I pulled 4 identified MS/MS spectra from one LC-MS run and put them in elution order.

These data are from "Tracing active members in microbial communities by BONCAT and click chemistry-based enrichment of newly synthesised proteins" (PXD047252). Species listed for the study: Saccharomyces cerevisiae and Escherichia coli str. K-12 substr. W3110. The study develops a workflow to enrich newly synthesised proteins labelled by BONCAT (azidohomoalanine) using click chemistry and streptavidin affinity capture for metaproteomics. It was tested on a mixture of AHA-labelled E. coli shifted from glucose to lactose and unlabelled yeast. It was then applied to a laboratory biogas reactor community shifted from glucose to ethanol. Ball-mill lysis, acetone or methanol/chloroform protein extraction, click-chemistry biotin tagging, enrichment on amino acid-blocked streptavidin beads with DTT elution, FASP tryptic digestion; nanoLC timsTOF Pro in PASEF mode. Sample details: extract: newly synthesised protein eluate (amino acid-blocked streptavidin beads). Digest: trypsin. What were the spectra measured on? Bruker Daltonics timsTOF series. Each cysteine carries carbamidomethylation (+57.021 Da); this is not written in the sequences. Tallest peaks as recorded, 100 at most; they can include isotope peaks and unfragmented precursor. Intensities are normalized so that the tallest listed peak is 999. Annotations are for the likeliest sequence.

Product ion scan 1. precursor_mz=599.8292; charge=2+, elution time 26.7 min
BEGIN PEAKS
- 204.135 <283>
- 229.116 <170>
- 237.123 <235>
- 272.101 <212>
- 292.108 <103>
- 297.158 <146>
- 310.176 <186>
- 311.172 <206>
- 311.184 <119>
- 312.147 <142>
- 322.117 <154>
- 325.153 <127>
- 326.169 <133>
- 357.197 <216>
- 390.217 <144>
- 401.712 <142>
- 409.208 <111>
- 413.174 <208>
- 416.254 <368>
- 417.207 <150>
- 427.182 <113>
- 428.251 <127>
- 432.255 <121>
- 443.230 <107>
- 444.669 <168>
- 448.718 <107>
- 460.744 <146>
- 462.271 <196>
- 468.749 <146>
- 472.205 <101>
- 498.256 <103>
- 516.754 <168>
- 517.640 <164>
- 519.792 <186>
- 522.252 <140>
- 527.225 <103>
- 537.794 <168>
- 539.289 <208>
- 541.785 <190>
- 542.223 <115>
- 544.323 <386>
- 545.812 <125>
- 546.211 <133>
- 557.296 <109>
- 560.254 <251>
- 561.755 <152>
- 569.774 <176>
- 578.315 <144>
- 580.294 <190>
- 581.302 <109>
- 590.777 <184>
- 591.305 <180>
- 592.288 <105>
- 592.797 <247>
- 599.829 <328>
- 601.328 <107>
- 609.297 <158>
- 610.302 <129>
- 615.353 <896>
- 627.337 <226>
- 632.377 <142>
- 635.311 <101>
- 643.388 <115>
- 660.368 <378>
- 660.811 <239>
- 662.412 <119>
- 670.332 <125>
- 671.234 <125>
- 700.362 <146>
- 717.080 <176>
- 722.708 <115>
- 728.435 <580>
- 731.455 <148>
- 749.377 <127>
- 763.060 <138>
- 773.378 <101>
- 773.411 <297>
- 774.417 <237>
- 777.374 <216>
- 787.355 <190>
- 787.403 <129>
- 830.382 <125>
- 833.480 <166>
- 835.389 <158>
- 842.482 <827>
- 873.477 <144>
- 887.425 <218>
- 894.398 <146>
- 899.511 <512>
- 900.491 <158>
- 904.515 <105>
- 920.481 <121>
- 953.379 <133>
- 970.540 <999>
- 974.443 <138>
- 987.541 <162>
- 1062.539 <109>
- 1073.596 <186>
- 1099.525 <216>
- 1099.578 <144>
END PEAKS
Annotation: 416.25 y4 | 544.32 y5 +Q | 615.35 y6 +A | 728.44 y7 +L | 842.48 y8 +N | 899.51 y9 +G | 970.54 y10 +A | 1099.58 y11 +E | 229.12 b2 +VE | 541.79 y11-17^2 | 591.31 precursor-17^2 | 599.83 precursor^2
Proposed peptide: VEAGNLAQAIGR
Estimated probability: 99%
Theoretical neutral mass: 1197.6466 Da
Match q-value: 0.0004
Peptide ends: one end was not made by the enzyme

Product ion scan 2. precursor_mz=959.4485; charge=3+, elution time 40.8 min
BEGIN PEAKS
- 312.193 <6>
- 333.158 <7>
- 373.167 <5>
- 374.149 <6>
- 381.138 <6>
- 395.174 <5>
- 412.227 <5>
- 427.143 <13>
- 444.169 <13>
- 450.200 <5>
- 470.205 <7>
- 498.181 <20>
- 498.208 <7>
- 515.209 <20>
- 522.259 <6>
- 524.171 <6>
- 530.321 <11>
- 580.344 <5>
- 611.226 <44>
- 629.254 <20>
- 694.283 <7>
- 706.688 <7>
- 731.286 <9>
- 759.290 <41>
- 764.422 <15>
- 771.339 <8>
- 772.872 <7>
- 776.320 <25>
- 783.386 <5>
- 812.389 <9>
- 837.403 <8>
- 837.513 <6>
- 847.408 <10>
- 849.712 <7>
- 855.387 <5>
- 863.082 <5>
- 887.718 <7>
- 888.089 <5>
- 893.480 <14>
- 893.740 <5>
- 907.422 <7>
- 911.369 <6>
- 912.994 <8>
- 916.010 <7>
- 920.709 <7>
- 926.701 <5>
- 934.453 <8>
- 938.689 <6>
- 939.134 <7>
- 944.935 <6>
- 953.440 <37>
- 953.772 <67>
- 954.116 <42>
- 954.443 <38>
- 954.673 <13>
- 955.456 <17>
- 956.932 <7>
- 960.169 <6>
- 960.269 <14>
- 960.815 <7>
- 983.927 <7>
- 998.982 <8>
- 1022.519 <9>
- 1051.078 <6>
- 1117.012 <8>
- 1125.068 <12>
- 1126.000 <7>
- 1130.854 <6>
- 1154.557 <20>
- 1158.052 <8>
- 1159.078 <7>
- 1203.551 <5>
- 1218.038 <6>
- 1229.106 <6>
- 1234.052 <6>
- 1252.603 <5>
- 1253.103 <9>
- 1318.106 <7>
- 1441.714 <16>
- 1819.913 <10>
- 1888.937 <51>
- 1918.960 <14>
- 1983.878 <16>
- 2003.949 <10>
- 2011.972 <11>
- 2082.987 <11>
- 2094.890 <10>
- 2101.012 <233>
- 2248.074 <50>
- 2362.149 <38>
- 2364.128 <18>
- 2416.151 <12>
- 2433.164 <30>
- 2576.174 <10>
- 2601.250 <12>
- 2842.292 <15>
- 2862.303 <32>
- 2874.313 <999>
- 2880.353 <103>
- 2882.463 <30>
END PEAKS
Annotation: 530.32 y4 | 764.42 y6 +FS | 893.48 y7 +E | 1022.52 y8 +E | 1888.94 y16 | 2003.95 y17 +D | 2101.01 y18 +P | 2248.07 y19 +F | 2362.15 y20 +N | 2433.16 y21 +A | 1252.60 y22^2 +A | 444.17 b4 | 515.21 b5 +A | 629.25 b6 +N | 776.32 b7 +F | 1983.88 b18 | 2082.99 y18-18 | 2416.15 y21-17 | 427.14 b4-17 | 498.18 b5-17 | 759.29 b7-17 | 983.93 b18-17^2 | 2094.89 b19-18 | 953.44 precursor-18^3 | 333.16 int(ANF) | 953.77 precursor-18^3+i | 1253.10 y22^2+i
Proposed peptide: QDEAANFPDPVDRAAQEEEFSLELR
Estimated probability: 90%
Theoretical neutral mass: 2875.3260 Da
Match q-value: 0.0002
Peptide ends: one end was not made by the enzyme

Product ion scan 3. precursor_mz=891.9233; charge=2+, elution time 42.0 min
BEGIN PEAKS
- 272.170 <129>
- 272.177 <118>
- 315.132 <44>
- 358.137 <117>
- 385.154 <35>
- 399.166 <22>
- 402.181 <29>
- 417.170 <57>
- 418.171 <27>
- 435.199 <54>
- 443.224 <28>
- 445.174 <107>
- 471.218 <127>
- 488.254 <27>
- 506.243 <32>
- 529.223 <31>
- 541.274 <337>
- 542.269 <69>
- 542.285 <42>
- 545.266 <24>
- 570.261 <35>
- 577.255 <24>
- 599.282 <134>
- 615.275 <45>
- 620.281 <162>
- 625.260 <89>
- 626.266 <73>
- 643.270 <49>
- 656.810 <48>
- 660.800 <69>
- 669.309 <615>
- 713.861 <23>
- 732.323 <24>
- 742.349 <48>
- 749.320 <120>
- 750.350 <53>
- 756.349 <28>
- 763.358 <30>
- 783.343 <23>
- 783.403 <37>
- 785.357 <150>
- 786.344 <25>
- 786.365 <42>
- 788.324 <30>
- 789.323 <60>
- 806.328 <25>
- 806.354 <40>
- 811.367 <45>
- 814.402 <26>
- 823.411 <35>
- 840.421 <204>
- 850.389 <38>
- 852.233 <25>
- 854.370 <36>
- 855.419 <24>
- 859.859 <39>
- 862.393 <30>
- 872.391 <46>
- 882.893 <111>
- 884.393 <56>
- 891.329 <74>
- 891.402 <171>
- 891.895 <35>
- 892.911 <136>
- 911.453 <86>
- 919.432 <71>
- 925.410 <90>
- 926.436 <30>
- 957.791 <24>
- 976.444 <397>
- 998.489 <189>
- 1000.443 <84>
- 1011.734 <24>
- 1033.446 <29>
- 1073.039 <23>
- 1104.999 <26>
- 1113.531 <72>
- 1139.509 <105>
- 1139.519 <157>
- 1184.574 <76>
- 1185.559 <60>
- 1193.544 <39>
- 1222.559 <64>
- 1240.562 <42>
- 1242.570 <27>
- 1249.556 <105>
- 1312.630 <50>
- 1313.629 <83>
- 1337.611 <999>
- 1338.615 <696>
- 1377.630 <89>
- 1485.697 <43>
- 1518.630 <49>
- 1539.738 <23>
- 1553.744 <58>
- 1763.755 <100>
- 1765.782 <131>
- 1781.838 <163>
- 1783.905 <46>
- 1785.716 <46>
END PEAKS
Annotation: 272.17 y2 +PR | 541.27 y5 +PGD | 783.40 y7 +IE | 840.42 y8 +G | 911.45 y9 +A | 998.49 y10 +S | 1184.57 y11 +W | 1312.63 y12 +Q | 656.81 y12^2 | 1553.74 y14 +QI | 358.14 b3 +[+43.0058]-ADQ | 471.22 b4 +I | 599.28 b5 +Q | 785.36 b6 +W | 872.39 b7 +S | 1000.44 b9 +AG | 1113.53 b10 +I | 1242.57 b11 +E | 823.41 y8-17 | 854.37 b7-18 | 925.41 b8-18 | 443.22 a4 | 786.37 b6+i
Proposed peptide: [+43.0058]-ADQIQWSAGIEPGDPR
Estimated probability: 85%
Other contenders: none of these 15%
Theoretical neutral mass: 1781.8333 Da
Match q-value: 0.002

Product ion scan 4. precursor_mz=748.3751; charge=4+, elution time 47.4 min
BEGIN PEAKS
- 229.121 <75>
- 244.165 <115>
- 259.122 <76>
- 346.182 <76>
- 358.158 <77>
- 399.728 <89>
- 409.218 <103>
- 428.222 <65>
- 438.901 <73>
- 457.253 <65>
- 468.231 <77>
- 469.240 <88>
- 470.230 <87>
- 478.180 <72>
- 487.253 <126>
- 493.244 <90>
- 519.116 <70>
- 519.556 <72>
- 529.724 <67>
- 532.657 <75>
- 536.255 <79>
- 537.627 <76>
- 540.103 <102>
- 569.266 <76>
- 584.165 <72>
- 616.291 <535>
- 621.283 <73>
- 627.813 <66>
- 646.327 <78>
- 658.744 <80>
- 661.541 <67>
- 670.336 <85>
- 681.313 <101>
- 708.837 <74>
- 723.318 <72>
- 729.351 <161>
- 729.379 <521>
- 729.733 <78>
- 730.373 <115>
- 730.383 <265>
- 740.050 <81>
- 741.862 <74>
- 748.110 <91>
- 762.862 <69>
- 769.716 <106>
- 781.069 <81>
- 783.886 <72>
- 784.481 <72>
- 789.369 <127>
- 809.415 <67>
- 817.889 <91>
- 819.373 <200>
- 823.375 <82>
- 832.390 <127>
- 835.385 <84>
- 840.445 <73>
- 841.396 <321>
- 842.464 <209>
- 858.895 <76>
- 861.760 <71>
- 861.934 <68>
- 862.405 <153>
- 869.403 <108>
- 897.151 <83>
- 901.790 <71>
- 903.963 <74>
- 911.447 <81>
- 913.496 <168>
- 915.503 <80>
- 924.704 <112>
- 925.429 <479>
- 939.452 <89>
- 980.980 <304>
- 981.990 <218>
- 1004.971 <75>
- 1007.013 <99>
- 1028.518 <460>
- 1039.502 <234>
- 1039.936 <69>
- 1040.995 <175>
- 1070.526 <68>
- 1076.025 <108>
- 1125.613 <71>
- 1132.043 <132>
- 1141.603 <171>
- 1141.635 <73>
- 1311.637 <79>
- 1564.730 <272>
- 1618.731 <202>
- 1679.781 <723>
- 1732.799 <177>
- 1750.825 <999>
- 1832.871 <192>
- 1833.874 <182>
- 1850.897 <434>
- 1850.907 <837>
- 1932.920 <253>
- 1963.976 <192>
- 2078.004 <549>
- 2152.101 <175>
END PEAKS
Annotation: 244.17 y2 +PK | 487.25 y4 +QD | 616.29 y5 +E | 729.38 y6 +L | 842.46 y7 +I | 913.50 y8 +A | 457.25 y8^2 | 1028.52 y9 +D | 1141.60 y10 +L | 493.24 b14^3 | 1564.73 b15 +S | 1679.78 b16 +D | 1750.83 b17 +A | 925.43 b18^2 +V | 2078.00 b20 +LD | 1039.50 b20^2 | 469.24 y4-18 | 470.23 y4-17 | 730.37 b14-18^2 | 1732.80 b17-18 | 1832.87 b18-17 | 730.38 y6+i | 1833.87 b18-17+i
Proposed peptide: SVSEGHPDKIADQISDAVLDAILEQDPK
Estimated probability: 90%
Theoretical neutral mass: 2989.4880 Da
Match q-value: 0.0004
Peptide ends: one end was not made by the enzyme